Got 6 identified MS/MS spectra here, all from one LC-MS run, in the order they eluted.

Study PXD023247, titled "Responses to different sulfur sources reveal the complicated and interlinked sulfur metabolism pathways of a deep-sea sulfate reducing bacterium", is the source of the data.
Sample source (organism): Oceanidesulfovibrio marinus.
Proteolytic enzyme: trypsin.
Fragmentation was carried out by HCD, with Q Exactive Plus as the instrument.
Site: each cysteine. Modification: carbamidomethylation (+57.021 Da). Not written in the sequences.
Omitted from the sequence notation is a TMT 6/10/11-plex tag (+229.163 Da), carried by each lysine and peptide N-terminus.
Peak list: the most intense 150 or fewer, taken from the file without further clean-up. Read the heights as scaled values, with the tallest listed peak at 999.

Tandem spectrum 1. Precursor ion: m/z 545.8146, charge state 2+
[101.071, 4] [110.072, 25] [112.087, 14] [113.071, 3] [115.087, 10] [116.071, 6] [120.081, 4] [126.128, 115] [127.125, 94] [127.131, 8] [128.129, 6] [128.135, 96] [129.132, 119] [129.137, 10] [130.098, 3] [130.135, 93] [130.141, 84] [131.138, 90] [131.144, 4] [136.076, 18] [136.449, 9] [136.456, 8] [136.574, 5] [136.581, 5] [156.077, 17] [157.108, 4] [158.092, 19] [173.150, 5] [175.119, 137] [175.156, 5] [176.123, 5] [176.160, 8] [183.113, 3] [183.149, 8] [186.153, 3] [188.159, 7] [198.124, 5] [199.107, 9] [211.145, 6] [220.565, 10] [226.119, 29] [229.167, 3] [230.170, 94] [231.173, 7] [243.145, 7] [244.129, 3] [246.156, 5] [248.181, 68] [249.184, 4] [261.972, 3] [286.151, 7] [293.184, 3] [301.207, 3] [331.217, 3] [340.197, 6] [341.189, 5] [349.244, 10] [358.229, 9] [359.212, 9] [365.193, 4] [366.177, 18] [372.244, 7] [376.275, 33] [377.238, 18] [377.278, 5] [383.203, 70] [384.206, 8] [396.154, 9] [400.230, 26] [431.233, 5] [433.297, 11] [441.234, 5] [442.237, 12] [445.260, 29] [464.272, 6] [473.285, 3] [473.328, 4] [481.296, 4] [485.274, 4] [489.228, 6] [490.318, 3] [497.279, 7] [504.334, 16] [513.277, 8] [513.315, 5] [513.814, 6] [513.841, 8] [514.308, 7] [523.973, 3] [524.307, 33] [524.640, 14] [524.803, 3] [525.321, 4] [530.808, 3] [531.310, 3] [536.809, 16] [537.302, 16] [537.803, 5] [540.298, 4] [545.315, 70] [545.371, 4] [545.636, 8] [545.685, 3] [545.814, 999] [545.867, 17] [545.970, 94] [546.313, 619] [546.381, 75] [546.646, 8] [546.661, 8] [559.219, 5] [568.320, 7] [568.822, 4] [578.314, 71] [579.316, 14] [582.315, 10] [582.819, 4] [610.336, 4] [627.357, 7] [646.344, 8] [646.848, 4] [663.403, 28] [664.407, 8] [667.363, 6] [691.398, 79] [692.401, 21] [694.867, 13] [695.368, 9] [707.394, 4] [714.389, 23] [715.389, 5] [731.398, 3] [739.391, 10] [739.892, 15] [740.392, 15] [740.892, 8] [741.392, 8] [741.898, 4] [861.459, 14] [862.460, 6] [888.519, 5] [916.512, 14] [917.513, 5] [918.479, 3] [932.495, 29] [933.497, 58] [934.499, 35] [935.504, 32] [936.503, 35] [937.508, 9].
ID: FSNIPQR 99%
Explained peaks:
| m/z | ion |
|---|---|
| 101.071 | imm. Q |
| 112.087 | imm. R-17 |
| 120.081 | imm. F |
| 126.128 | reporter |
| 127.125 | reporter |
| 127.131 | reporter |
| 128.129 | reporter |
| 128.135 | reporter |
| 129.132 | reporter |
| 129.137 | reporter |
| 130.135 | reporter |
| 130.141 | reporter |
| 131.138 | reporter |
| 131.144 | reporter |
| 157.108 | y1-18 |
| 158.092 | y1-17 |
| 175.119 | y1 |
| 176.123 | y1 M+1 |
| 230.170 | whole tag |
| 231.173 | whole tag M+1 |
| 286.151 | y2-17 |
| 349.244 | a1 |
| 377.238 | b1 |
| 383.203 | y3-17 |
| 384.206 | y3-17 M+1 |
| 400.230 | y3 |
| 464.272 | b2 |
| 513.315 | y4 |
| 536.809 | precursor-18^2+ |
| 537.302 | precursor-17^2+ |
| 537.803 | precursor-17^2+ M+1 |
| 545.814 | precursor^2+ |
| 546.313 | precursor^2+ M+1 |
| 578.314 | b3 |
| 579.316 | b3 M+1 |
| 610.336 | y5-17 |
| 627.357 | y5 |
| 663.403 | a4 |
| 664.407 | a4 M+1 |
| 691.398 | b4 |
| 692.401 | b4 M+1 |
| 714.389 | y6 |
| 715.389 | y6 M+1 |
| 888.519 | a6 |
| 916.512 | b6 |
| 917.513 | b6 M+1 |

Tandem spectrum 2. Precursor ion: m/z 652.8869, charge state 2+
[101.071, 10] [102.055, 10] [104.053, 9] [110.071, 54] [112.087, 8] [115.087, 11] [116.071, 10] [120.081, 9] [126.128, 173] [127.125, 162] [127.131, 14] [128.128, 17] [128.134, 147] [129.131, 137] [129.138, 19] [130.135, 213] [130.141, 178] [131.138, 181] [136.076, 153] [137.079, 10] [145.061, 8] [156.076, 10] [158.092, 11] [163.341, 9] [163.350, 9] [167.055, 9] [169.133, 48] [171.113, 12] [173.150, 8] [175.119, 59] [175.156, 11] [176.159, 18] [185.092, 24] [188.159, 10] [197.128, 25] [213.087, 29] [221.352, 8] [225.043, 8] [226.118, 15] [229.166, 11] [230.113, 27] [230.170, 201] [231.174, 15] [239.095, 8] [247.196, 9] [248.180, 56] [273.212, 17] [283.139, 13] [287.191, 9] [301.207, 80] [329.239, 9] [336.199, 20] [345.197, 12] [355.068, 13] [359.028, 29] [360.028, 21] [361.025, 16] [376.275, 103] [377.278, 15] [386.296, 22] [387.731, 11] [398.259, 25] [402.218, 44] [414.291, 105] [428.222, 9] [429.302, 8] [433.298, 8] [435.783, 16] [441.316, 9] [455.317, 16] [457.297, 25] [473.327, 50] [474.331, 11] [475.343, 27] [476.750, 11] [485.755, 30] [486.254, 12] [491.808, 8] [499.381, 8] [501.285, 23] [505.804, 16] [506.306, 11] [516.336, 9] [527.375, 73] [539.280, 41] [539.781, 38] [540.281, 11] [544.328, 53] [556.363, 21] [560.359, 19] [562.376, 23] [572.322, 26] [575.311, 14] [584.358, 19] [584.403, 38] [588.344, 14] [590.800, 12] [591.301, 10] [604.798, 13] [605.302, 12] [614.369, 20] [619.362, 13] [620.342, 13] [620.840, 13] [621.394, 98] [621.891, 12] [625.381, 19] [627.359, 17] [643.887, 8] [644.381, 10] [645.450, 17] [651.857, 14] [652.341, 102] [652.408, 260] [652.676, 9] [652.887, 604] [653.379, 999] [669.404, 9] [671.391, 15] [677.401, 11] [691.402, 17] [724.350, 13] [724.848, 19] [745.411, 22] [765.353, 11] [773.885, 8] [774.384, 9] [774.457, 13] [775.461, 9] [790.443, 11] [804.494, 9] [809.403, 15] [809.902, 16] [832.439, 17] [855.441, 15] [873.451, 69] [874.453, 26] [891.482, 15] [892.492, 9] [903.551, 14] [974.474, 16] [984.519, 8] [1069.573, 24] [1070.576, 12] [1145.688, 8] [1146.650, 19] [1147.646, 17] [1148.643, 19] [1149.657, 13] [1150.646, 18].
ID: GDVLMSPK 90%
Explained peaks:
| m/z | ion |
|---|---|
| 104.053 | imm. M |
| 126.128 | reporter |
| 127.125 | reporter |
| 127.131 | reporter |
| 128.128 | reporter |
| 128.134 | reporter |
| 129.131 | reporter |
| 129.138 | reporter |
| 130.135 | reporter |
| 130.141 | reporter |
| 131.138 | reporter |
| 230.170 | whole tag |
| 231.174 | whole tag M+1 |
| 287.191 | b1 |
| 376.275 | y1 |
| 377.278 | y1 M+1 |
| 402.218 | b2 |
| 455.317 | y2-18 |
| 473.327 | y2 |
| 474.331 | y2 M+1 |
| 501.285 | b3 |
| 560.359 | y3 |
| 614.369 | b4 |
| 652.887 | precursor^2+ |
| 691.402 | y4 |
| 745.411 | b5 |
| 832.439 | b6 |
| 903.551 | y6 |

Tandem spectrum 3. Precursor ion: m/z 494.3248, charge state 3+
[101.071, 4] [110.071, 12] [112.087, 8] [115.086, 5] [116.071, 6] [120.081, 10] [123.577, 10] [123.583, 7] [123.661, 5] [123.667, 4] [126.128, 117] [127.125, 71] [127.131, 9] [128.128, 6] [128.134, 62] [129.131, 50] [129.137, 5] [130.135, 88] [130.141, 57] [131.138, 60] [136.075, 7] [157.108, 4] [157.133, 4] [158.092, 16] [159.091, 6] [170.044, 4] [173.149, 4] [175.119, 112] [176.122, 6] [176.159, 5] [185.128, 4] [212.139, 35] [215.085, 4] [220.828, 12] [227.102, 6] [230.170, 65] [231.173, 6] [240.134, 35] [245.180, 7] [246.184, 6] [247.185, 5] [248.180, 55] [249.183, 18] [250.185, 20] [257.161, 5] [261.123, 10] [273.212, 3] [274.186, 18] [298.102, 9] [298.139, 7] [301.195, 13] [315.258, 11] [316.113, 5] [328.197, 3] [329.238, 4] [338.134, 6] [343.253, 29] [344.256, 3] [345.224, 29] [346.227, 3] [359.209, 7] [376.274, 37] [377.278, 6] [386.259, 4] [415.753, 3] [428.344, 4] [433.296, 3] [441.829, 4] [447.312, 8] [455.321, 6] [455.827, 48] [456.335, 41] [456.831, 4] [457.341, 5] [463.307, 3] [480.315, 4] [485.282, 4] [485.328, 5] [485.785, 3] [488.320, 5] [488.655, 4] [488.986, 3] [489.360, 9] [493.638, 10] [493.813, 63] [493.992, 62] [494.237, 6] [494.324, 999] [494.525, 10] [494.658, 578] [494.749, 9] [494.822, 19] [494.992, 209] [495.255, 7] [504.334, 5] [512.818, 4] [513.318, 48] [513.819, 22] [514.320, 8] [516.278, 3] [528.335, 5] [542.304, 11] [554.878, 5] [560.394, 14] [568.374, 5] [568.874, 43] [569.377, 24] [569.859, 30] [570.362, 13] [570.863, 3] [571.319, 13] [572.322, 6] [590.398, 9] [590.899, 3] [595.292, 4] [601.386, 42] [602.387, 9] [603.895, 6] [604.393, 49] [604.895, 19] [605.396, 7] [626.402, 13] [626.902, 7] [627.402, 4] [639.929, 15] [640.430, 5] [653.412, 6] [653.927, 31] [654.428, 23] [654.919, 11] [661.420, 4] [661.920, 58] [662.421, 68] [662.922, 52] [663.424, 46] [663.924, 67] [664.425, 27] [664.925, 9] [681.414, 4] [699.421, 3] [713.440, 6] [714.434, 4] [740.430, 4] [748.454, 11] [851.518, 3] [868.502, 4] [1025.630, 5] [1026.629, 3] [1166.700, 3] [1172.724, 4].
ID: LLPKPEAVR 99%
Explained peaks:
| m/z | ion |
|---|---|
| 112.087 | imm. R-17 |
| 126.128 | reporter |
| 127.125 | reporter |
| 127.131 | reporter |
| 128.128 | reporter |
| 128.134 | reporter |
| 129.131 | reporter |
| 129.137 | reporter |
| 130.135 | reporter |
| 130.141 | reporter |
| 131.138 | reporter |
| 157.108 | y1-18 |
| 158.092 | y1-17 |
| 175.119 | y1 |
| 176.122 | y1 M+1 |
| 230.170 | whole tag |
| 231.173 | whole tag M+1 |
| 257.161 | y2-17 |
| 274.186 | y2 |
| 298.139 | int(PEA) |
| 315.258 | a1 |
| 328.197 | y3-17 |
| 343.253 | b1 |
| 344.256 | b1 M+1 |
| 345.224 | y3 |
| 346.227 | y3 M+1 |
| 428.344 | a2 |
| 447.312 | b4-17^2+ |
| 455.827 | b4^2+ |
| 456.335 | b2 |
| 457.341 | b2 M+1 |
| 488.320 | precursor-18^3+ |
| 488.655 | precursor-18^3+ M+1 |
| 488.986 | precursor-18^3+ M+2 |
| 494.324 | precursor^3+ |
| 494.658 | precursor^3+ M+1 |
| 494.992 | precursor^3+ M+2 |
| 513.318 | y7^2+ |
| 513.819 | y7^2+ M+1 |
| 514.320 | y7^2+ M+2 |
| 568.874 | b6^2+ |
| 569.377 | b6^2+ M+1 |
| 569.859 | y8^2+ |
| 570.362 | y8^2+ M+1 |
| 570.863 | y8^2+ M+2 |
| 571.319 | y5 |
| 572.322 | y5 M+1 |
| 604.393 | b7^2+ |
| 604.895 | b7^2+ M+1 |
| 605.396 | b7^2+ M+2 |
| 653.927 | b8^2+ |
| 654.428 | b8^2+ M+1 |
| 681.414 | int(PKPE) |
| 851.518 | int(PKPEAV) |
| 1025.630 | y7 |
| 1026.629 | y7 M+1 |

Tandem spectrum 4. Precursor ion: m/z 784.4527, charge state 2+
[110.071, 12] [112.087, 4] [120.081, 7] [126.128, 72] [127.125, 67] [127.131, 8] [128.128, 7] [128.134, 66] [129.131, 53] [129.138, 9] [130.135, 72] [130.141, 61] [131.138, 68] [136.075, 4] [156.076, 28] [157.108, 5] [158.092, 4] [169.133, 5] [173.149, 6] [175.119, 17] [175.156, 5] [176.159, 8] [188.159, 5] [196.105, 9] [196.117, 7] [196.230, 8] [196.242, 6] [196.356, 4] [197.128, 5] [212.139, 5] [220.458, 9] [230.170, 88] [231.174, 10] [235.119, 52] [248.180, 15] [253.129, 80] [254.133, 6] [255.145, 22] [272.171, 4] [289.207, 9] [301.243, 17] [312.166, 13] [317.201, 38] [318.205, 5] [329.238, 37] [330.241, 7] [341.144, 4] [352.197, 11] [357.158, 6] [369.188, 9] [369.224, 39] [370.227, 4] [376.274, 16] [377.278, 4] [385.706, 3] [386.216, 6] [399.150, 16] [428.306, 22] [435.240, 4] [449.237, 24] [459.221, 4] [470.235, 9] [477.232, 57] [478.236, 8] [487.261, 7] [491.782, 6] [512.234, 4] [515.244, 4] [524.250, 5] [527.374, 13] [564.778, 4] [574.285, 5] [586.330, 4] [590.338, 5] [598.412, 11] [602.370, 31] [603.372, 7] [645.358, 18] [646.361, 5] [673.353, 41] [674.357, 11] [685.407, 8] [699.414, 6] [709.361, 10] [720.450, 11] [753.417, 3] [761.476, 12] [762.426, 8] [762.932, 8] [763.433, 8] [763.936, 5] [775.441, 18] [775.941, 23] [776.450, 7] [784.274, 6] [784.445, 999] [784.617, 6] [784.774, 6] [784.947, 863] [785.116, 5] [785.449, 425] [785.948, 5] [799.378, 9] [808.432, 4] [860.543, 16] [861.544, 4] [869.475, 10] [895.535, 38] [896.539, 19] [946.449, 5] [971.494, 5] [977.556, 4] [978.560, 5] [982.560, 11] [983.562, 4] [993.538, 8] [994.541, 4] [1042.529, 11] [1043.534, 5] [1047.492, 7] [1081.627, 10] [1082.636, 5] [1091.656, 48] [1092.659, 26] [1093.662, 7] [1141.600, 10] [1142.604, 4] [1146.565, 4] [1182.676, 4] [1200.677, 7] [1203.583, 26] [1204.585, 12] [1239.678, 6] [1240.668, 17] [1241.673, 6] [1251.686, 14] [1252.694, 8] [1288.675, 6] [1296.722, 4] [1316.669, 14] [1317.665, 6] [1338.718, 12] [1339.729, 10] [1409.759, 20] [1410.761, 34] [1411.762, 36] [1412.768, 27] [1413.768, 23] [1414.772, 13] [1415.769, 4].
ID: SCPVPVLVTGGPR 90%
Explained peaks:
| m/z | ion |
|---|---|
| 112.087 | imm. R-17 |
| 126.128 | reporter |
| 127.125 | reporter |
| 127.131 | reporter |
| 128.128 | reporter |
| 128.134 | reporter |
| 129.131 | reporter |
| 129.138 | reporter |
| 130.135 | reporter |
| 130.141 | reporter |
| 131.138 | reporter |
| 157.108 | y1-18 |
| 158.092 | y1-17 |
| 175.119 | y1 |
| 230.170 | whole tag |
| 231.174 | whole tag M+1 |
| 255.145 | y2-17 |
| 272.171 | y2 |
| 289.207 | a1 |
| 312.166 | y3-17 |
| 317.201 | b1 |
| 318.205 | b1 M+1 |
| 357.158 | int(CPV) |
| 369.188 | y4-17 |
| 386.216 | y4 |
| 449.237 | a2 |
| 459.221 | b2-18 |
| 470.235 | y5-17 |
| 477.232 | b2 |
| 478.236 | b2 M+1 |
| 487.261 | y5 |
| 574.285 | b3 |
| 586.330 | y6 |
| 645.358 | a4 |
| 646.361 | a4 M+1 |
| 673.353 | b4 |
| 674.357 | b4 M+1 |
| 699.414 | y7 |
| 775.441 | precursor-18^2+ |
| 775.941 | precursor-18^2+ M+1 |
| 784.445 | precursor^2+ |
| 784.947 | precursor^2+ M+1 |
| 785.449 | precursor^2+ M+2 |
| 785.948 | precursor^2+ M+3 |
| 869.475 | b6 |
| 895.535 | y9 |
| 896.539 | y9 M+1 |
| 982.560 | b7 |
| 983.562 | b7 M+1 |
| 1081.627 | b8 |
| 1082.636 | b8 M+1 |
| 1091.656 | y11 |
| 1092.659 | y11 M+1 |
| 1093.662 | y11 M+2 |
| 1182.676 | b9 |
| 1251.686 | y12 |
| 1252.694 | y12 M+1 |
| 1296.722 | b11 |

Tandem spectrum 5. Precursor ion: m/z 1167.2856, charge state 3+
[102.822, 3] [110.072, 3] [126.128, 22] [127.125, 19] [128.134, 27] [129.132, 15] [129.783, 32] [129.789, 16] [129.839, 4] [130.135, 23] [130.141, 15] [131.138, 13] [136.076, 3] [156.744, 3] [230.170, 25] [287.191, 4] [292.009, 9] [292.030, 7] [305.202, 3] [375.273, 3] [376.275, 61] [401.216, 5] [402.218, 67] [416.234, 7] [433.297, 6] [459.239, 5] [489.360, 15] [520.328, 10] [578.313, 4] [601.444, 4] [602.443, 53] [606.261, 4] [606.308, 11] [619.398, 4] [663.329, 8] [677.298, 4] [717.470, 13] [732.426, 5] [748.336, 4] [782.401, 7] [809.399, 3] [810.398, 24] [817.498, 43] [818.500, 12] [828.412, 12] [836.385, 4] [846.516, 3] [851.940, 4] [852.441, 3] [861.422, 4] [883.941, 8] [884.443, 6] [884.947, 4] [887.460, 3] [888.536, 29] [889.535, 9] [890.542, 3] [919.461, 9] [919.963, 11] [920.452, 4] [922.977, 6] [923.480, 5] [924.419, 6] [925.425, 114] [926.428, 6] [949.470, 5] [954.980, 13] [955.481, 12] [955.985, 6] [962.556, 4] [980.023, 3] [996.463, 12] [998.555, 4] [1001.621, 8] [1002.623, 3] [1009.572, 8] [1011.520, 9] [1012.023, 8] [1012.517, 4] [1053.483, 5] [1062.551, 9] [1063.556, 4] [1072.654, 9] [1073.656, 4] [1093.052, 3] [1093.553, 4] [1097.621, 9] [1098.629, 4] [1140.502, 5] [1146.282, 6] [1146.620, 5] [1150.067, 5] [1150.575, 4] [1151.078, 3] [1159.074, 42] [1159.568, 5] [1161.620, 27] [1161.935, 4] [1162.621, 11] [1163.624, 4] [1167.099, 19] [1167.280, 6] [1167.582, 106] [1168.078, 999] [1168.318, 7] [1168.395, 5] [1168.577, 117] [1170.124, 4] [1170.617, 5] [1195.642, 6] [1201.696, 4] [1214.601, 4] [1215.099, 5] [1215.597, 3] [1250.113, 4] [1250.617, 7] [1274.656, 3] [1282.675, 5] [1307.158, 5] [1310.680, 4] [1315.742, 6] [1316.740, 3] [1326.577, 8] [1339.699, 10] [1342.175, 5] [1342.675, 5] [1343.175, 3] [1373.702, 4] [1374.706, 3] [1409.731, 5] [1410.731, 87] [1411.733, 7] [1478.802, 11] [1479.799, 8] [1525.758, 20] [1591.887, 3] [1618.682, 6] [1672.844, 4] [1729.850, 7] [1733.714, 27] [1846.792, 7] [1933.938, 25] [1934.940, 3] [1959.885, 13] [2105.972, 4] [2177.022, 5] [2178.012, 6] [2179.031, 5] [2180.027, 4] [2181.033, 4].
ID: ADCIM[Oxidation]ILVPDQHQAAIYNEAIAPTVSGK 99%
Explained peaks:
| m/z | ion |
|---|---|
| 110.072 | imm. H |
| 126.128 | reporter |
| 127.125 | reporter |
| 128.134 | reporter |
| 129.132 | reporter |
| 130.135 | reporter |
| 130.141 | reporter |
| 131.138 | reporter |
| 136.076 | imm. Y |
| 230.170 | whole tag |
| 376.275 | y1 |
| 416.234 | b2 |
| 433.297 | y2 |
| 520.328 | y3 |
| 606.261 | int(PDQHQ) |
| 619.398 | y4 |
| 677.298 | int(PDQHQA) |
| 817.498 | y6 |
| 818.500 | y6 M+1 |
| 836.385 | b5 |
| 883.941 | b13^2+ |
| 884.443 | b13^2+ M+1 |
| 884.947 | b13^2+ M+2 |
| 888.536 | y7 |
| 889.535 | y7 M+1 |
| 890.542 | y7 M+2 |
| 919.461 | b14^2+ |
| 919.963 | b14^2+ M+1 |
| 949.470 | b6 |
| 954.980 | b15^2+ |
| 955.481 | b15^2+ M+1 |
| 955.985 | b15^2+ M+2 |
| 998.555 | b7-64 |
| 1001.621 | y8 |
| 1002.623 | y8 M+1 |
| 1011.520 | b16^2+ |
| 1012.023 | b16^2+ M+1 |
| 1012.517 | b16^2+ M+2 |
| 1062.551 | b7 |
| 1063.556 | b7 M+1 |
| 1072.654 | y9 |
| 1073.656 | y9 M+1 |
| 1093.052 | b17^2+ |
| 1093.553 | b17^2+ M+1 |
| 1097.621 | b8-64 |
| 1098.629 | b8-64 M+1 |
| 1150.067 | b18^2+ |
| 1150.575 | b18^2+ M+1 |
| 1151.078 | b18^2+ M+2 |
| 1161.620 | b8 |
| 1162.621 | b8 M+1 |
| 1163.624 | b8 M+2 |
| 1167.280 | precursor^3+ |
| 1201.696 | y10 |
| 1214.601 | b19^2+ |
| 1215.099 | b19^2+ M+1 |
| 1215.597 | b19^2+ M+2 |
| 1250.113 | b20^2+ |
| 1250.617 | b20^2+ M+1 |
| 1315.742 | y11 |
| 1316.740 | y11 M+1 |
| 1342.175 | b22^2+ |
| 1342.675 | b22^2+ M+1 |
| 1343.175 | b22^2+ M+2 |
| 1373.702 | b10 |
| 1374.706 | b10 M+1 |
| 1478.802 | y12 |
| 1479.799 | y12 M+1 |
| 1525.758 | b26-17^2+ |
| 1591.887 | y13 |

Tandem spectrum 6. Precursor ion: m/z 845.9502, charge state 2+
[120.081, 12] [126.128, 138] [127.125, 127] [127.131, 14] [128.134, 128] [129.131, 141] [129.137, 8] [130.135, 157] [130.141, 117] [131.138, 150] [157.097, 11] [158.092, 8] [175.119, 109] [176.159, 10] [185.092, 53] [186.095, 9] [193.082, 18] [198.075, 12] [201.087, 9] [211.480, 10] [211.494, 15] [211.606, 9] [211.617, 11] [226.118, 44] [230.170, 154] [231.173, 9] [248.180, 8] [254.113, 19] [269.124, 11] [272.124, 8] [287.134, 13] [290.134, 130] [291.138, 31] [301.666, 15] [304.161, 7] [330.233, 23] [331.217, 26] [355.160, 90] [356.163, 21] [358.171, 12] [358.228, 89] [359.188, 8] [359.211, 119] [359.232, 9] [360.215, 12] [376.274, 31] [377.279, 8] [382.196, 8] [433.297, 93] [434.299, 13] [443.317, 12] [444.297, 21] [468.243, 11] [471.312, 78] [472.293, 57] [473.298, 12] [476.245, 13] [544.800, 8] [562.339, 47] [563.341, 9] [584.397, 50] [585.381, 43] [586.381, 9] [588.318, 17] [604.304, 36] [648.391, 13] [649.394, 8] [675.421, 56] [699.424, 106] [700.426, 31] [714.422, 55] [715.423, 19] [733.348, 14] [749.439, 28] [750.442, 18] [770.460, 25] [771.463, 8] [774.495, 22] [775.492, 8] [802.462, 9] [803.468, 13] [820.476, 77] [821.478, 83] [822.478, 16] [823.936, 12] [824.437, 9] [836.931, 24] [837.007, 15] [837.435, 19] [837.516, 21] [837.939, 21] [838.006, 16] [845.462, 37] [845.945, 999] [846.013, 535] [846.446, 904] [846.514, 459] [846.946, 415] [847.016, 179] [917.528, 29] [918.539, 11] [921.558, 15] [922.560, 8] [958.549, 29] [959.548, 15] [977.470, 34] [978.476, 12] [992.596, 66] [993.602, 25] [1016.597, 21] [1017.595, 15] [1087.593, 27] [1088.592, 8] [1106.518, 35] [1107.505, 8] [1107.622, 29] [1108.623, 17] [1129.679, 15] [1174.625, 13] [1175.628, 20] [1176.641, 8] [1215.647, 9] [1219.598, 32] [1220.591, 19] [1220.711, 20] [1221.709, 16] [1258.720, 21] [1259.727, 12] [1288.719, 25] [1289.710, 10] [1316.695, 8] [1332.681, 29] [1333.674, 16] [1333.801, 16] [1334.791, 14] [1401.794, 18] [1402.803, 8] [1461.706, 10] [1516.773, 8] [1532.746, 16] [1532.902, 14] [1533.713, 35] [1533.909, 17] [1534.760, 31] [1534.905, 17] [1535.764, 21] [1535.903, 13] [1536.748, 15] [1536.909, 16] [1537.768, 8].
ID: EILEMIEQTAER 99%
Explained peaks:
| m/z | ion |
|---|---|
| 126.128 | reporter |
| 127.125 | reporter |
| 127.131 | reporter |
| 128.134 | reporter |
| 129.131 | reporter |
| 129.137 | reporter |
| 130.135 | reporter |
| 130.141 | reporter |
| 131.138 | reporter |
| 158.092 | y1-17 |
| 175.119 | y1 |
| 230.170 | whole tag |
| 231.173 | whole tag M+1 |
| 287.134 | y2-17 |
| 304.161 | y2 |
| 331.217 | a1 |
| 358.171 | y3-17 |
| 359.211 | b1 |
| 360.215 | b1 M+1 |
| 444.297 | a2 |
| 472.293 | b2 |
| 473.298 | b2 M+1 |
| 476.245 | y4 |
| 585.381 | b3 |
| 586.381 | b3 M+1 |
| 604.304 | y5 |
| 714.422 | b4 |
| 715.423 | b4 M+1 |
| 733.348 | y6 |
| 845.945 | precursor^2+ |
| 846.446 | precursor^2+ M+1 |
| 846.946 | precursor^2+ M+2 |
| 958.549 | b6 |
| 959.548 | b6 M+1 |
| 977.470 | y8 |
| 978.476 | y8 M+1 |
| 1087.593 | b7 |
| 1088.592 | b7 M+1 |
| 1106.518 | y9 |
| 1215.647 | b8 |
| 1219.598 | y10 |
| 1316.695 | b9 |
| 1332.681 | y11 |
| 1333.674 | y11 M+1 |
| 1516.773 | b11 |
Looks chimeric with: QLIDAFVLEGK (2+, m/z 846.01): y1 376.274, y2 433.297, b2 471.312, y3 562.339, b3 584.397, y4 675.421, b4 699.424, b5 770.460, y5 774.495, b6 917.528, y6 921.558, y7 992.596, b7 1016.597, y8 1107.622, b8 1129.679, y9 1220.711, b9 1258.720